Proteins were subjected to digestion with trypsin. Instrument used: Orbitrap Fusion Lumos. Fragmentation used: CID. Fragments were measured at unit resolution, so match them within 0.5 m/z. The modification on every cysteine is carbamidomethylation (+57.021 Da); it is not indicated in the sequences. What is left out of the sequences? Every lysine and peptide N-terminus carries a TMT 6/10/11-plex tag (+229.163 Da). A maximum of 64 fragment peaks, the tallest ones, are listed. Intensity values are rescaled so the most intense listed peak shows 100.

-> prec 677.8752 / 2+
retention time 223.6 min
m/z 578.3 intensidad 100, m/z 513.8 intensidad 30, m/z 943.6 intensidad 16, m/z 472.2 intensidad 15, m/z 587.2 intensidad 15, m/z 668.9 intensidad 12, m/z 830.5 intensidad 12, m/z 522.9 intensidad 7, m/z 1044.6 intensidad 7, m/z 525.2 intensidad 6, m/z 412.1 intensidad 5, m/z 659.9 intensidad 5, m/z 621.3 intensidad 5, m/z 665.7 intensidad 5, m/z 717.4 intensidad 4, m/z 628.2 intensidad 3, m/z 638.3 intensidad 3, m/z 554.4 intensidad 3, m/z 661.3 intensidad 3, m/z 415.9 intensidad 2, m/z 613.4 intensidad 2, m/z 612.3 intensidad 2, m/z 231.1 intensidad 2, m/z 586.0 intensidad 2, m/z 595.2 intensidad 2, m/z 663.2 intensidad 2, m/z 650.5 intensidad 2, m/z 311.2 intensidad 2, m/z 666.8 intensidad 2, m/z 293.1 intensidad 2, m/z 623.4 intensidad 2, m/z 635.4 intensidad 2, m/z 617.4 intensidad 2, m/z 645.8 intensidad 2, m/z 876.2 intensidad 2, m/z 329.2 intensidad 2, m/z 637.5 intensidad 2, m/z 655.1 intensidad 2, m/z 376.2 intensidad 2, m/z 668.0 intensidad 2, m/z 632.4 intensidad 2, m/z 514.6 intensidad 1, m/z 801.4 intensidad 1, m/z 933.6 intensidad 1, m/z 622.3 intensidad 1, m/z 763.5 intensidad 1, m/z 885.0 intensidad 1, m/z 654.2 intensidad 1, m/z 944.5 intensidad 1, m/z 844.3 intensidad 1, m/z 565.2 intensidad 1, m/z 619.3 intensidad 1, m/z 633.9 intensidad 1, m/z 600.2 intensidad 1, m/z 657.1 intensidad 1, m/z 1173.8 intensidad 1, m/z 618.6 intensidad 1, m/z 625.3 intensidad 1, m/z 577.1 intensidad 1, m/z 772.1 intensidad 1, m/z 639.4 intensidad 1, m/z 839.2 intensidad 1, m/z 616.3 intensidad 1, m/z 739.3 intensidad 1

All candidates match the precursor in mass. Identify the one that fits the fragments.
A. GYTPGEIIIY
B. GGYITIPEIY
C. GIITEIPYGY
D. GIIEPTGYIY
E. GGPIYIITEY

E - GGPIYIITEY. Count the b and y ions that match: 2 for A, 2 for B, 3 for C, 4 for D and 11 for E.

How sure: 99%
Ion assignments:
- 412.1: y3
- 525.2: y4
- 638.3: y5
- 554.4: b4
- 717.4: b5
- 830.5: b6
- 943.6: b7
- 1044.6: b8
- 668.9: parent-H2O++
- 639.4: y5 M+1
- 944.5: b7 M+1